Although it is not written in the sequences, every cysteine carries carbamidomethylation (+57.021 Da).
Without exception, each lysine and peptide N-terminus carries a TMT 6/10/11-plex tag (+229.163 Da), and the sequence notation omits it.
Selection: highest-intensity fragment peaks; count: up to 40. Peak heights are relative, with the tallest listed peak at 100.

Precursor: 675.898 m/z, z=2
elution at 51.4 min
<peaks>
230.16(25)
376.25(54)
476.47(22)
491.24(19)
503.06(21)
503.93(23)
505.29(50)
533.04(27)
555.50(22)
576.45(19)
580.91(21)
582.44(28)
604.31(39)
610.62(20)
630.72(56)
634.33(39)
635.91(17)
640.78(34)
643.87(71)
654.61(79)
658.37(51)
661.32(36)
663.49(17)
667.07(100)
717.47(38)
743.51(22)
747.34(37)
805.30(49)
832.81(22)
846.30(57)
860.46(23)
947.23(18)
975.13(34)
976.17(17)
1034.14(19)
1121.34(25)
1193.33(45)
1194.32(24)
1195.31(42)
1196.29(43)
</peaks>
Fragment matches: y1 or a2 376.25; b3 491.24; y2 505.29; b4 604.31; y3 634.33; parent-18^2 667.07; b5 717.47; y4 747.34; b6 846.30; y5 860.46
Peptide call: SSSLLEEK (confidence 99%)
Calculated mass: 1349.7808 Da
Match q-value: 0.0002
Source protein: Coronin-2A (CORO2A, Q92828)
Residues: 441-448
Organism: Homo sapiens
Neutral mass: 1349.781 Da

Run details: The sample was prepared from Homo sapiens. Sample conditions: run type: fraction series; material: hiPSC-derived pancreatic endocrine cells and adult pancreatic islets (mixed in TMT pool); extract: basic pH reversed-phase peptide fraction. Proteins were proteolysed with trypsin. Which instrument and fragmentation? Orbitrap Fusion and CID. Fragments were measured at unit resolution, so match them within 0.5 m/z.